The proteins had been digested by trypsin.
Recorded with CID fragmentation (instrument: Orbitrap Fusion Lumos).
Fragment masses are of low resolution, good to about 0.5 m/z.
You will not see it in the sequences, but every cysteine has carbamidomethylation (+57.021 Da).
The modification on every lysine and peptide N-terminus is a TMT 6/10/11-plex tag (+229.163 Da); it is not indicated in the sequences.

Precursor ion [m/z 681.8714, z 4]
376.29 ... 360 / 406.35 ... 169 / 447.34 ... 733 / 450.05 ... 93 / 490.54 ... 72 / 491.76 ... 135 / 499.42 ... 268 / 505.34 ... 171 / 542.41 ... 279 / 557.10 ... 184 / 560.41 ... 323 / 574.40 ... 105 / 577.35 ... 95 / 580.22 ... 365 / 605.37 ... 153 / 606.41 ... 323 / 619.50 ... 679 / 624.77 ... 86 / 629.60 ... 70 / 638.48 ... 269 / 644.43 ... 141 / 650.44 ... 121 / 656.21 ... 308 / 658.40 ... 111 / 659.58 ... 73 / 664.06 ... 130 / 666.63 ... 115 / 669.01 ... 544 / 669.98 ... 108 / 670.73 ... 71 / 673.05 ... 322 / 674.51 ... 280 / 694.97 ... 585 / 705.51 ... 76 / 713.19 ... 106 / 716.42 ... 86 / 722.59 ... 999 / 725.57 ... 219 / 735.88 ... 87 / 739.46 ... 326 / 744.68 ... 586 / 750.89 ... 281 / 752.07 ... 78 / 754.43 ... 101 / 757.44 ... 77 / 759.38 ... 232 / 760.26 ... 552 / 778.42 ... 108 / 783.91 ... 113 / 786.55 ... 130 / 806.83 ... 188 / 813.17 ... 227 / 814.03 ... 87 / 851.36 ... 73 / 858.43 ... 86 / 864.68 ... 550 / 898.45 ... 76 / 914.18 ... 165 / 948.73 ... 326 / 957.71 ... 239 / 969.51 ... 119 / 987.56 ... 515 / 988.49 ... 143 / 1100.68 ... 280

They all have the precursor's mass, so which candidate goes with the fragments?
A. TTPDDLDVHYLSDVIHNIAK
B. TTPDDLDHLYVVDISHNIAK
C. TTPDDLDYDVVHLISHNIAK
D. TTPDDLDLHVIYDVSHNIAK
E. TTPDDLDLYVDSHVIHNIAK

Candidate D: TTPDDLDLHVIYDVSHNIAK.

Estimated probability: 0.99
Peak identities: 722.59 (b17+++), 447.34 (y2), 619.50 (b9++), 744.68 (y11++), 694.97 (y10++), 760.26 (b18+++), 864.68 (b13++), 669.01 (b10++), 987.56 (b7), 580.22 (y13+++), 376.29 (y1), 948.73 (b15-H2O++), 560.41 (y3), 656.21 (y15+++), 1100.68 (b8), 674.51 (y4), 542.41 (y3-H2O or y12+++), 638.48 (y9++), 499.42 (y7++), 957.71 (b15++), 759.38 (b5), 813.17 (y12++), 725.57 (b11++), 406.35 (y5++), 914.18 (b14++), 988.49 (b7 M+1), 644.43 (b4), 969.51 (b7-H2O), 898.45 (y6)